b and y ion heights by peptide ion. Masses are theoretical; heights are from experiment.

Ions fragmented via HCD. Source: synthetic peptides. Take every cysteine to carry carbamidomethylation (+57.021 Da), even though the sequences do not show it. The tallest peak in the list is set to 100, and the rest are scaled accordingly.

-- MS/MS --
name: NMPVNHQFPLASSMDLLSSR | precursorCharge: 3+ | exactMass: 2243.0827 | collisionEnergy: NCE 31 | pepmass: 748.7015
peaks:
> 175.119 22 "y1",
> 246.091 30 "b2",
> 262.151 3 "y2",
> 343.143 4 "b3",
> 349.183 28 "y3",
> 411.213 6 "y7++",
> 462.267 27 "y4",
> 484.724 4 "b8++",
> 533.250 13 "b9++",
> 575.351 57 "y5",
> 638.832 20 "y12++",
> 690.378 72 "y6",
> 821.419 43 "y7",
> 844.925 5 "y15++",
> 908.451 53 "y8",
> 968.441 39 "b8",
> 995.483 100 "y9",
> 1000.007 68 "y18++",
> 1066.520 84 "y10",
> 1179.604 18 "y11",
> 1249.615 6 "b11",
> 1276.657 48 "y12",
> 1423.725 16 "y13"

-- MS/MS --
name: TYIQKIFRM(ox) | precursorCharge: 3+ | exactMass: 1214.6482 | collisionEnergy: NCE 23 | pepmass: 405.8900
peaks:
> 265.118 13 "b2",
> 291.657 1 "y4++",
> 355.705 4 "y5++",
> 419.734 10 "y6++",
> 469.223 10 "y3",
> 476.276 100 "y7++",
> 525.808 4 "b8++",
> 557.807 38 "y8++",
> 582.307 9 "y4",
> 710.402 15 "y5",
> 838.460 2 "y6"

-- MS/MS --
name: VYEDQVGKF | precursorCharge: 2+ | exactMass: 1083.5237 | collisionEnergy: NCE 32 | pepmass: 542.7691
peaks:
> 166.086 10 "y1",
> 263.139 32 "b2",
> 294.181 17 "y2",
> 351.203 49 "y3",
> 392.182 6 "b3",
> 450.271 25 "y4",
> 493.235 5 "y8++",
> 507.209 4 "b4",
> 578.330 11 "y5",
> 635.267 14 "b5",
> 693.357 35 "y6",
> 822.399 100 "y7",
> 985.463 55 "y8"

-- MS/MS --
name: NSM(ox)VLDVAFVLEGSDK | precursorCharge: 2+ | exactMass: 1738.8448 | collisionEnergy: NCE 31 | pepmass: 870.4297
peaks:
> 147.113 8 "y1",
> 202.082 12 "b2",
> 262.140 7 "y2",
> 349.118 100 "b3",
> 349.172 4 "y3",
> 406.193 34 "y4",
> 448.186 42 "b4",
> 535.236 30 "y5",
> 561.270 8 "b5",
> 648.320 46 "y6",
> 676.297 8 "b6",
> 747.388 27 "y7",
> 775.365 6 "b7",
> 894.457 36 "y8",
> 965.494 64 "y9",
> 1064.562 31 "y10",
> 1179.589 55 "y11",
> 1292.673 66 "y12",
> 1391.742 16 "y13"

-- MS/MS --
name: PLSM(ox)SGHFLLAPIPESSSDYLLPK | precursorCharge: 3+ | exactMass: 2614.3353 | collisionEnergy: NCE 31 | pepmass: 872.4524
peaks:
> 147.113 5 "y1",
> 211.144 20 "b2",
> 244.166 53 "y2",
> 298.176 2 "b3",
> 357.250 11 "y3",
> 363.666 24 "b7++",
> 437.200 97 "b8++",
> 470.334 3 "y4",
> 493.742 97 "b9++",
> 550.284 59 "b10++",
> 585.802 44 "b11++",
> 618.311 71 "y11++",
> 633.397 12 "y5",
> 634.329 16 "b12++",
> 726.324 25 "b7",
> 835.456 5 "y7",
> 873.392 19 "b8",
> 922.488 18 "y8",
> 986.476 28 "b9",
> 1009.520 32 "y9",
> 1099.560 28 "b10",
> 1138.563 15 "y10",
> 1170.598 61 "b11",
> 1235.615 100 "y11",
> 1267.650 2 "b12",
> 1348.699 2 "y12",
> 1380.734 16 "b13",
> 1445.752 19 "y13",
> 1516.789 4 "y14"

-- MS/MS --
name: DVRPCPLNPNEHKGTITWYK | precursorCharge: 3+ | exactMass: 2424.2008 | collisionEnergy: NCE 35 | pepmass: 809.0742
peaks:
> 147.113 98 "y1",
> 215.103 8 "b2",
> 310.176 100 "y2",
> 314.647 13 "b5++",
> 363.174 10 "b6++",
> 371.204 40 "b3",
> 476.737 9 "b8++",
> 496.255 27 "y3",
> 567.309 12 "y9++",
> 582.285 7 "b10++",
> 597.303 20 "y4",
> 628.287 53 "b5",
> 646.806 4 "b11++",
> 710.387 4 "y5",
> 715.336 13 "b12++",
> 737.378 18 "y12++",
> 779.383 33 "b13++",
> 794.399 8 "y13++",
> 807.894 7 "b14++",
> 811.435 10 "y6",
> 838.424 41 "b7",
> 858.418 13 "b15++",
> 868.456 46 "y7",
> 899.468 9 "y15++",
> 914.960 7 "b16++",
> 952.467 87 "b8",
> 965.484 17 "b17++",
> 996.551 19 "y8",
> 1058.523 9 "b18++",
> 1163.563 10 "b10",
> 1292.605 20 "b11"

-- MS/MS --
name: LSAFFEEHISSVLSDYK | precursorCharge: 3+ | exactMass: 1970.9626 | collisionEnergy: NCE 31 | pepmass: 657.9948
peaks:
> 147.113 26 "y1",
> 201.123 67 "b2",
> 272.160 12 "b3",
> 310.176 85 "y2",
> 425.203 15 "y3",
> 512.235 29 "y4",
> 574.801 20 "y10++",
> 625.319 23 "y5",
> 639.322 11 "y11++",
> 703.844 24 "y12++",
> 724.388 10 "y6",
> 777.378 74 "y13++",
> 811.420 20 "y7",
> 850.912 55 "y14++",
> 886.430 93 "y15++",
> 898.452 100 "y8",
> 929.947 94 "y16++",
> 961.441 21 "b8",
> 1011.536 46 "y9",
> 1148.595 35 "y10",
> 1277.637 20 "y11",
> 1406.680 15 "y12"

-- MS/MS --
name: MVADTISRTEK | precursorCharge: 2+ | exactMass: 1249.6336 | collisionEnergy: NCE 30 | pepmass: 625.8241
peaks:
> 147.113 10 "y1",
> 231.116 52 "b2",
> 276.155 1 "y2",
> 302.153 12 "b3",
> 377.203 3 "y3",
> 417.180 7 "b4",
> 417.738 4 "y7++",
> 475.251 4 "y8++",
> 510.770 40 "y9++",
> 518.228 3 "b5",
> 533.304 4 "y4",
> 560.304 21 "y10++",
> 620.336 19 "y5",
> 733.420 16 "y6",
> 834.468 28 "y7",
> 874.445 7 "b8",
> 949.495 31 "y8",
> 975.493 3 "b9",
> 1020.532 100 "y9",
> 1104.535 10 "b10",
> 1119.600 7 "y10"